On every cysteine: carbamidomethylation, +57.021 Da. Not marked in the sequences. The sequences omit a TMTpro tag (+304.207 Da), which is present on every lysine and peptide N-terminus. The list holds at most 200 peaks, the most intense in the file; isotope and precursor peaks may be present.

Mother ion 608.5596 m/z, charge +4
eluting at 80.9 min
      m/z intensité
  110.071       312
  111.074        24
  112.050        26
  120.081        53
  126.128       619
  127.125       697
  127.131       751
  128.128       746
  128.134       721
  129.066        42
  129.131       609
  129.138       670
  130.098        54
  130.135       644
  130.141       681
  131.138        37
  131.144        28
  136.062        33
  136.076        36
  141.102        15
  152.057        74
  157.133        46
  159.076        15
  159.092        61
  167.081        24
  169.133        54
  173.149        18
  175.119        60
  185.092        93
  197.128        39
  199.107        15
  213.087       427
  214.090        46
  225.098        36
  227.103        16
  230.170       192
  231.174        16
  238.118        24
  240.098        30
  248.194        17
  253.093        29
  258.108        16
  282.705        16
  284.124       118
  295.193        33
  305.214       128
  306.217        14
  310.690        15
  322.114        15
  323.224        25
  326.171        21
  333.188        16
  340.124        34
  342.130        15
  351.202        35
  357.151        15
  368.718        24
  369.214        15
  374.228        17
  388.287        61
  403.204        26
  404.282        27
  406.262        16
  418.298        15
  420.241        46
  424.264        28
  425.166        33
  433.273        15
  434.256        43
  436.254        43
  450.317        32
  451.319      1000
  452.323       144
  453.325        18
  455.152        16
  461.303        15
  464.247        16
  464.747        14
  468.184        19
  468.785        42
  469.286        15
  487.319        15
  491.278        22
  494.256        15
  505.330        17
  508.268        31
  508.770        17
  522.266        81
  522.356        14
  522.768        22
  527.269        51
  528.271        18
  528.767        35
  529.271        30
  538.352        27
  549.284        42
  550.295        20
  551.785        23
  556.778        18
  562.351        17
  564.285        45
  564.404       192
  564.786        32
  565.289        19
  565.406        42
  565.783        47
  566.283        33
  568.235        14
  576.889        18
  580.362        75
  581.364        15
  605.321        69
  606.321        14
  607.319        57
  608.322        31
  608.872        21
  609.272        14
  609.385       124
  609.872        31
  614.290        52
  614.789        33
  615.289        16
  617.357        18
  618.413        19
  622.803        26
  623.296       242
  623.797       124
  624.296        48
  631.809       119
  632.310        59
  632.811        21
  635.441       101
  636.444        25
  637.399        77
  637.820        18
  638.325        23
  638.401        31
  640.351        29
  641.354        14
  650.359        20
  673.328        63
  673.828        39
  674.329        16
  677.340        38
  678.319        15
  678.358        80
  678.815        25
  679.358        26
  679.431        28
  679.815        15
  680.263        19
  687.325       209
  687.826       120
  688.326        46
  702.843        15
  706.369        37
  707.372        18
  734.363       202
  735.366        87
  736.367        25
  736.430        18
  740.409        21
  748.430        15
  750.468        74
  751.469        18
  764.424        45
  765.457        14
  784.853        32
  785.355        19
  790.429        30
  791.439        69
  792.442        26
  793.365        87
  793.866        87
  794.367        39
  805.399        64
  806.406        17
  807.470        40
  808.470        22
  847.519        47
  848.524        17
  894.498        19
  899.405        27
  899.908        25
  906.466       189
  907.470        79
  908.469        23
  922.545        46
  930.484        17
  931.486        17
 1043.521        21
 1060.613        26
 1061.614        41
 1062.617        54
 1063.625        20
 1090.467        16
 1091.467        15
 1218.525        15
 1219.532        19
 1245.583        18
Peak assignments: 110.071 -> immonium H, 111.074 -> immonium H isotope, 120.081 -> immonium F, 126.128 -> reporter ion, 127.125 -> reporter ion, 127.131 -> reporter ion, 128.128 -> reporter ion, 128.134 -> reporter ion, 129.131 -> reporter ion, 129.138 -> reporter ion, 130.135 -> reporter ion, 130.141 -> reporter ion, 131.138 -> reporter ion, 131.144 -> reporter ion, 175.119 -> y1, 305.214 -> intact tag, 306.217 -> intact tag isotope, 333.188 -> y3, 433.273 -> b1, 464.247 -> b5++, 464.747 -> b5++ isotope, 527.269 -> y5, 528.271 -> y5 isotope, 528.767 -> b6++, 529.271 -> b6++ isotope, 564.285 -> b7++, 564.786 -> b7++ isotope, 565.289 -> b7++ 2nd isotope, 637.820 -> b8++, 638.325 -> b8++ isotope, 640.351 -> y6, 641.354 -> y6 isotope, 790.429 -> b4
Leading candidate: QLEDHEAFETSSLIGHSAR
Match confidence: strong, 90%
Also possible: none found
Mods: only the fixed ones
Elemental formula: C98[13C]7H164N28[15N]2O36
Calculated monoisotopic mass: 2430.2100 Da
Precursor error: -0.3 ppm
Explained intensity: 46%
Observed mass: 2430.209 Da

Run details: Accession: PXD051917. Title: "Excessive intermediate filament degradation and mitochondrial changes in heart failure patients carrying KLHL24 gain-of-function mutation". The biological source of the sample is Homo sapiens. The enzyme used for digestion was trypsin. Fragment spectra were generated by HCD and measured on Orbitrap Exploris 480.